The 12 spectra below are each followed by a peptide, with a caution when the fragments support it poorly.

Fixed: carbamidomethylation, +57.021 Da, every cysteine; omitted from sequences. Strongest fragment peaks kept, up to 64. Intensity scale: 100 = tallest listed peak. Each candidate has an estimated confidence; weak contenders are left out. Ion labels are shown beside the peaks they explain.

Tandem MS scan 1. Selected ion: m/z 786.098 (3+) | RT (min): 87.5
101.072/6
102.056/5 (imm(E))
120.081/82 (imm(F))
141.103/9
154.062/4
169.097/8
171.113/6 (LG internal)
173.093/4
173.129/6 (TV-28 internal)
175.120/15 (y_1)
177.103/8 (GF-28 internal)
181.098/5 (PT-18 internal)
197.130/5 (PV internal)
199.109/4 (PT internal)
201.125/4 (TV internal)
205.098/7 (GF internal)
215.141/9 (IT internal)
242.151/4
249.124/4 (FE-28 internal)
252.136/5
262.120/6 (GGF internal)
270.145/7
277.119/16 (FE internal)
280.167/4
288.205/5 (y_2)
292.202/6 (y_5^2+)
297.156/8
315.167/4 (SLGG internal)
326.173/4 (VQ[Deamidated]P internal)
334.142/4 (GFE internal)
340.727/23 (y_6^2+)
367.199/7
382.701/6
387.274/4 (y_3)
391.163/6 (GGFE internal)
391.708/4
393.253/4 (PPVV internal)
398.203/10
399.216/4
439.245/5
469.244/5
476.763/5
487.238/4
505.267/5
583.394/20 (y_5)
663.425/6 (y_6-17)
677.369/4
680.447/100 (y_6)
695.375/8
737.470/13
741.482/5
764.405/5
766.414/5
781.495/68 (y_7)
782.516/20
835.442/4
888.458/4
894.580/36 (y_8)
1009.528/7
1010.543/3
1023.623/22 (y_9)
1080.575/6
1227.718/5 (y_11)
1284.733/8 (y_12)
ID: KMSVQ[Deamidated]PTVSLGGFEITPPVVLR
Chance of being right: 70%
Also possible: KMSVQPTVSLGGFEITPPVVLR as its M+1 isotope - 20%
From protein: Nucleophosmin (NPM1, P06748); Organism: Homo sapiens

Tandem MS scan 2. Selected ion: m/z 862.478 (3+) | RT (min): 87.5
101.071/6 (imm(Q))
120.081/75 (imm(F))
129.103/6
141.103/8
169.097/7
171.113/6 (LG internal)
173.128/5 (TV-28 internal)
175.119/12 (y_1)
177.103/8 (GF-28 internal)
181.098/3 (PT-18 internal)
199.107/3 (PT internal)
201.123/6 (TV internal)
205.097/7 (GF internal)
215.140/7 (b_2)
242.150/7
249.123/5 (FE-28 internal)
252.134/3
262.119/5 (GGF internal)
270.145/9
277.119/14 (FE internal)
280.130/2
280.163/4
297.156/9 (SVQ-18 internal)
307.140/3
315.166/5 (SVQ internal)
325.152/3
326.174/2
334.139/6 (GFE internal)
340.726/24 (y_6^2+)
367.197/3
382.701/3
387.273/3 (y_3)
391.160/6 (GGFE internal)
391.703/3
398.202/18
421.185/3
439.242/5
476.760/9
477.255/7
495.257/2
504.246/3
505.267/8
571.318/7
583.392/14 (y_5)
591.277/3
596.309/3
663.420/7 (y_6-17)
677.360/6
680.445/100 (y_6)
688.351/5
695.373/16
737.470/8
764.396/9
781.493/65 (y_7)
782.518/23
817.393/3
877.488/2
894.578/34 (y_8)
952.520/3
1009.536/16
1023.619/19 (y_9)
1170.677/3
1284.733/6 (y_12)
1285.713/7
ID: TLKM[Oxidation]SVQPTVSLGGFEITPPVVLR
Chance of being right: 90%
Explained intensity: 66%; From protein: Nucleophosmin (NPM1, P06748); Organism: Homo sapiens; Order not fixed by the main ion series: T1-L2, K3-L12, G13-F15, P20-V21, V22-L23

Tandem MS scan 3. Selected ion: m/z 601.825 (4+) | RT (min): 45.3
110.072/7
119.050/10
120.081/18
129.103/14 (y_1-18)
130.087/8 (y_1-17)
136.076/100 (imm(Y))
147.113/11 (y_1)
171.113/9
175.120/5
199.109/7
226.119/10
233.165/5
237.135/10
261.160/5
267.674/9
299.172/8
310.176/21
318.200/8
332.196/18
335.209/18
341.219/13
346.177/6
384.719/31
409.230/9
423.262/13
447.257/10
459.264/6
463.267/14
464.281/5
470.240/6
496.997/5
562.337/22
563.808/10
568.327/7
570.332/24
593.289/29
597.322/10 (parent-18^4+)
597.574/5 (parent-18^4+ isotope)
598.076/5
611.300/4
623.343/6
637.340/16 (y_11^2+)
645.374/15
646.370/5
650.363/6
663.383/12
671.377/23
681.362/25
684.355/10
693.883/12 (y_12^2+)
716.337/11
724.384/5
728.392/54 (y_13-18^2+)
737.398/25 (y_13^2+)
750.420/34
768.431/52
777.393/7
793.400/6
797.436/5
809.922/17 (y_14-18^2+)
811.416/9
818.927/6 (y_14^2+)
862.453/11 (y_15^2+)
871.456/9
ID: [Carbamyl]-RREVPSYSLSRSDRLSDIPK
Chance of being right: 90%
Explained intensity: 32%; Order not fixed by the main ion series: R1-P5, S10-P19

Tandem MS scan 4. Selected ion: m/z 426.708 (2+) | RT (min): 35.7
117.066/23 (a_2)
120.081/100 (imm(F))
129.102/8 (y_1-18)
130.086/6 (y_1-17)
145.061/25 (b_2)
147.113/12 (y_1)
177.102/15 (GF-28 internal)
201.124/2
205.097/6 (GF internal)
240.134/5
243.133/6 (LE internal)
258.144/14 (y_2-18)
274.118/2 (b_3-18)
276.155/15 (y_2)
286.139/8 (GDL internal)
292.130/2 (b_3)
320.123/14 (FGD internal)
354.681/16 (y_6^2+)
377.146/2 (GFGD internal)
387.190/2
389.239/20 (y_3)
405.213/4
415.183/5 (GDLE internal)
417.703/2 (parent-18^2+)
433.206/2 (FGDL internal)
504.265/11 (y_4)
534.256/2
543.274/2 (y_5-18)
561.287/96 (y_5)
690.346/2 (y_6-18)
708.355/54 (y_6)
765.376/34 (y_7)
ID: SGFGDLEK
Chance of being right: 99%
Explained intensity: 97%; From protein: Follicle-stimulating hormone receptor (FSHR, P23945); Organism: Homo sapiens; Order not fixed by the main ion series: none

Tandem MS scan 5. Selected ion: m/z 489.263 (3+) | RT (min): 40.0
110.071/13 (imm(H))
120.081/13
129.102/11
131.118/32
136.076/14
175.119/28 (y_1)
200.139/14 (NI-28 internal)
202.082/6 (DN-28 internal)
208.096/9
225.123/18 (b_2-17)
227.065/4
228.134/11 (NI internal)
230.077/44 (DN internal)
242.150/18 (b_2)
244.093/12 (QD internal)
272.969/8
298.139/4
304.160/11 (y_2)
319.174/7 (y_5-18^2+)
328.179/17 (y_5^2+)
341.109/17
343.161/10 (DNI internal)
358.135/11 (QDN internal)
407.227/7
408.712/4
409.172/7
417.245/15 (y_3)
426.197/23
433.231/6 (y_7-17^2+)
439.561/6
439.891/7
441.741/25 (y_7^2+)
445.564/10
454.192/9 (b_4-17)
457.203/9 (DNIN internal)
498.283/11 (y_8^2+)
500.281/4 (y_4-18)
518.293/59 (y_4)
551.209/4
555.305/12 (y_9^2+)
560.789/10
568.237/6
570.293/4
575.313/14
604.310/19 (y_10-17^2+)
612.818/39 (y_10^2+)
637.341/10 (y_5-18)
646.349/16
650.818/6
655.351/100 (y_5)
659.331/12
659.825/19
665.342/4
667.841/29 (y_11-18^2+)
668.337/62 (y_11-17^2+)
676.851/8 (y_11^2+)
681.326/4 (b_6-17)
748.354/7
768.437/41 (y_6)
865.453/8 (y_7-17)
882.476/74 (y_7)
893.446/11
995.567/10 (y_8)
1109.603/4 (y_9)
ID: IQDNINIHTIER
Chance of being right: 99%
Explained intensity: 73%; From protein: Follicle-stimulating hormone receptor (FSHR, P23945); Organism: Homo sapiens; Order not fixed by the main ion series: none

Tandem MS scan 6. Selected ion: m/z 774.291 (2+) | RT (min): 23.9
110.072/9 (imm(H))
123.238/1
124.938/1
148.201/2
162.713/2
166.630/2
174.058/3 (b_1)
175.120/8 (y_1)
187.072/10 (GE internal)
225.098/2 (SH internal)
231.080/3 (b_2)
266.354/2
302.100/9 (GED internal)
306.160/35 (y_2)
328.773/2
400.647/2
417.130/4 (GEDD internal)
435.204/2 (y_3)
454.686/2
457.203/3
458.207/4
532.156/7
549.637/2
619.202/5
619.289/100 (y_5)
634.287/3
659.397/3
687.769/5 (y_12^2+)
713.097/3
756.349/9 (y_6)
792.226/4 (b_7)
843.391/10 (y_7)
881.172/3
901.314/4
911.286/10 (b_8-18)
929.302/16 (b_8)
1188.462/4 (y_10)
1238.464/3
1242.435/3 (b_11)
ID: [Acetyl]-MGEDDDSHPSEMR
Chance of being right: 99%
Explained intensity: 81%; From protein: PITH domain-containing protein 1 (PITHD1, Q9GZP4); Organism: Homo sapiens; Order not fixed by the main ion series: P9-S10

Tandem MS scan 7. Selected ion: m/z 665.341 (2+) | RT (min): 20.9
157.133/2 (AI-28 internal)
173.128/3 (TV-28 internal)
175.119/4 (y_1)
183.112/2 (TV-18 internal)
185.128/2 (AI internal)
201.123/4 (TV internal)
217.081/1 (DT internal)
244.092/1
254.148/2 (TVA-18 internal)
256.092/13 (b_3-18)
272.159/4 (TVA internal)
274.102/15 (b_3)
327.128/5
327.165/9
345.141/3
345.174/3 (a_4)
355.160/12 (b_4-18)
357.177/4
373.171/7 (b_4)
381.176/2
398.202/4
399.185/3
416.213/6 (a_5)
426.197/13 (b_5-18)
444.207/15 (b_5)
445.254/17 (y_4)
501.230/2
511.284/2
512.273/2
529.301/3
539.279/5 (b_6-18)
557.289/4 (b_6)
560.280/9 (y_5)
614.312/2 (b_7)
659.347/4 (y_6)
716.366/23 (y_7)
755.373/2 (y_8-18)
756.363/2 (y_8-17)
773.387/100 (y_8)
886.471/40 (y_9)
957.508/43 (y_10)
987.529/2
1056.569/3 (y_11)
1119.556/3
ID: GDTVAIGGVDGNVR
Chance of being right: 99%
Explained intensity: 89%; From protein: WD repeat-containing protein 1 (WDR1, O75083); Organism: Homo sapiens; Order not fixed by the main ion series: G1-T3, G11-V13

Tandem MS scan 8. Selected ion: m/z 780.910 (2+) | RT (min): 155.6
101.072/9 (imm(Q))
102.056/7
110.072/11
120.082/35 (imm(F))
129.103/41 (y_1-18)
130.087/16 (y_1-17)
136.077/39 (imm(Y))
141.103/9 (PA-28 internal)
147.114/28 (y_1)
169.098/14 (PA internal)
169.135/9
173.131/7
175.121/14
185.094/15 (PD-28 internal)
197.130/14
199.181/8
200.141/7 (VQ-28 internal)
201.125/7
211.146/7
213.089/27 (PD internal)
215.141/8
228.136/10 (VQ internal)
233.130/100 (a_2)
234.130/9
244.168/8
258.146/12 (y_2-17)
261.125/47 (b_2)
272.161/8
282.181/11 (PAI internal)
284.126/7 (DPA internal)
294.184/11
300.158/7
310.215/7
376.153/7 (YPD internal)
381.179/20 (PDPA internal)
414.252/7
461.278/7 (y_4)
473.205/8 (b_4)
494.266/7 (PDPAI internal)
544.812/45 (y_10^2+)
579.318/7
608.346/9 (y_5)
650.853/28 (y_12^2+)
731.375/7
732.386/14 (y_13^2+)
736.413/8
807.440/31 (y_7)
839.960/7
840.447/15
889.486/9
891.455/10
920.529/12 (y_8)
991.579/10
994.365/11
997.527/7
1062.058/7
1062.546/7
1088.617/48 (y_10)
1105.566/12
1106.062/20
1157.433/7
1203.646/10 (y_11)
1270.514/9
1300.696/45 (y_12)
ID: PYPDPAIAQFSVQK
Chance of being right: 99%
Explained intensity: 70%; From protein: Heat shock 70 kDa protein 4 (HSPA4, P34932); Organism: Homo sapiens; Order not fixed by the main ion series: P5-A6, A8-Q9, S11-Q13

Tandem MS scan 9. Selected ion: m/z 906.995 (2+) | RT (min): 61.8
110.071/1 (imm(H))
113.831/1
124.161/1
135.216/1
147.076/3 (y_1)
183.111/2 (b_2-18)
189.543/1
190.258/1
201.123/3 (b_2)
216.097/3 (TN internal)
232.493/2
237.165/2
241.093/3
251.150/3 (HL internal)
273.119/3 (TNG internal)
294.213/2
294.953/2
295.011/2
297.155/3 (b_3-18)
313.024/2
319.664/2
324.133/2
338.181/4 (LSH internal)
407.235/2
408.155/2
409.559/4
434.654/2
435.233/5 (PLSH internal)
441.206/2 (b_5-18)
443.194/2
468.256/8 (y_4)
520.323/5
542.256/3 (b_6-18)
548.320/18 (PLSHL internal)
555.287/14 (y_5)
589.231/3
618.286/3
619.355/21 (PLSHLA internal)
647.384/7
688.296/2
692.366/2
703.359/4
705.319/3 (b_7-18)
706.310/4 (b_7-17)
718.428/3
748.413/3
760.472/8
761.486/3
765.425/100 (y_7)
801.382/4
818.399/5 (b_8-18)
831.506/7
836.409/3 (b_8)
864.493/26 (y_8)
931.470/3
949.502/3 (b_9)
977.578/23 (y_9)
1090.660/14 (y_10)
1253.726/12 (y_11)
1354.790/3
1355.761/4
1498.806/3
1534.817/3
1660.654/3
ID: VTNGSTYILVPLSHLAQ
Chance of being right: 99%
Explained intensity: 72%; Order not fixed by the main ion series: V1-T2, N3-T6, P11-L12, H14-A16

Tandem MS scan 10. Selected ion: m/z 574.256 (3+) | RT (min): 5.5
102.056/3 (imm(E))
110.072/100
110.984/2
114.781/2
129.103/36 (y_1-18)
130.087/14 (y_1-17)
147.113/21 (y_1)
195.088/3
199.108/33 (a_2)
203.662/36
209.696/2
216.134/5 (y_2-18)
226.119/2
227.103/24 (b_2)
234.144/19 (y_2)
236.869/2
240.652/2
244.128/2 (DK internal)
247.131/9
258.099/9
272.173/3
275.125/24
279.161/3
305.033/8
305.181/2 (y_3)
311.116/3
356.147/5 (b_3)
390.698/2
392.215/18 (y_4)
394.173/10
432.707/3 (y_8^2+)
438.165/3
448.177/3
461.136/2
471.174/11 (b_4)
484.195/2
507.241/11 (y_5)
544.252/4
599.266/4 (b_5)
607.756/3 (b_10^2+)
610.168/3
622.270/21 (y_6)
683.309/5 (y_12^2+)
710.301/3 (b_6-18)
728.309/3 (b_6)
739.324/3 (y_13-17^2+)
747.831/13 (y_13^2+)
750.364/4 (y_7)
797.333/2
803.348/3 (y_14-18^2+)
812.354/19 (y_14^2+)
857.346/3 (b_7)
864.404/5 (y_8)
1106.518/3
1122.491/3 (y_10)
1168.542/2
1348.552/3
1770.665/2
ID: PEEDKEENKDDSASK
Chance of being right: 99%
Explained intensity: 54%; From protein: Methyl-CpG-binding domain protein 1 (MBD1, Q9UIS9); Organism: Homo sapiens; Order not fixed by the main ion series: none

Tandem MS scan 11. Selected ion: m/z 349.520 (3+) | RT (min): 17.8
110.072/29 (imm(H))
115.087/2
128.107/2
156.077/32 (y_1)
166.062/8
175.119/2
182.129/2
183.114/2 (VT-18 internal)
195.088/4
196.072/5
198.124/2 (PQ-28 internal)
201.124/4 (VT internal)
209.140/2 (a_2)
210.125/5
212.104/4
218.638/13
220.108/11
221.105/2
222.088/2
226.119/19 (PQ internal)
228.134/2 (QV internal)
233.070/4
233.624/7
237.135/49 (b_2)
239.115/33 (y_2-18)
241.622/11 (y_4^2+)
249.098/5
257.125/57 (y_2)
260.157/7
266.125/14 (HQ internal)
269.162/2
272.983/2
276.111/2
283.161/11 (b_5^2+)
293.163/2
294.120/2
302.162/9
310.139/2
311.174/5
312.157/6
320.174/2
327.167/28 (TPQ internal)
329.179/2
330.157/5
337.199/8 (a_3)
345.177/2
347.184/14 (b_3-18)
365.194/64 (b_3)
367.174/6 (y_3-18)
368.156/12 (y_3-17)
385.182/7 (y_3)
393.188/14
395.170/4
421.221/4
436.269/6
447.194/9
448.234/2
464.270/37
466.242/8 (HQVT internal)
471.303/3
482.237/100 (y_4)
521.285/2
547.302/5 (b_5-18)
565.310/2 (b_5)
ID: VHQVTPQTH
Chance of being right: 99%
Explained intensity: 71%; From protein: PITH domain-containing protein 1 (PITHD1, Q9GZP4); Organism: Homo sapiens; Order not fixed by the main ion series: V1-H2, V4-T5

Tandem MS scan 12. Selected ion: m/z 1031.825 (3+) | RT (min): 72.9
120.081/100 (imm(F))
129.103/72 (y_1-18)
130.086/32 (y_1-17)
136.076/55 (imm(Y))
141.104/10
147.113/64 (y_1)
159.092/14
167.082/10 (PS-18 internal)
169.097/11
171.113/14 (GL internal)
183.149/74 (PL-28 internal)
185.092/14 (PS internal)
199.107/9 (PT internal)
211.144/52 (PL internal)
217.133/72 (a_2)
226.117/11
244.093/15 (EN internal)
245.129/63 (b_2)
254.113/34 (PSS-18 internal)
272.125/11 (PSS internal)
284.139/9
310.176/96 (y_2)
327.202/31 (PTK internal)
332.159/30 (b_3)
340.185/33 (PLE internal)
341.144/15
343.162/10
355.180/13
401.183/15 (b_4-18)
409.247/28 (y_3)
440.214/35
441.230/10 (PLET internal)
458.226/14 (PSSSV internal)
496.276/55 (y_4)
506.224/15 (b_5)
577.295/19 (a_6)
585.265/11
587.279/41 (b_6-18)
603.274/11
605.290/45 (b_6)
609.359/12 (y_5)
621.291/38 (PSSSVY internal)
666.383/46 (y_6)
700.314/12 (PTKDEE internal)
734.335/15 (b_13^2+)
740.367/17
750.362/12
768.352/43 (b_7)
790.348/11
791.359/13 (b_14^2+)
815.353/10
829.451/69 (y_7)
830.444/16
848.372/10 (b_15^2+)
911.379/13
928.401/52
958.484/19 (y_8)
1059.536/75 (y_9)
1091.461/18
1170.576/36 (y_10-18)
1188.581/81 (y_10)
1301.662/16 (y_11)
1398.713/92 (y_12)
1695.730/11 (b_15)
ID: FPSSSVYPTKDEENNPLETEYGLSVYK
Chance of being right: 99%
Explained intensity: 85%; From protein: DNA replication licensing factor MCM3 (MCM3, P25205); Organism: Homo sapiens; Order not fixed by the main ion series: F1-P2, P8-E13

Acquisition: Material from Homo sapiens was analysed. Peptides were fragmented with HCD.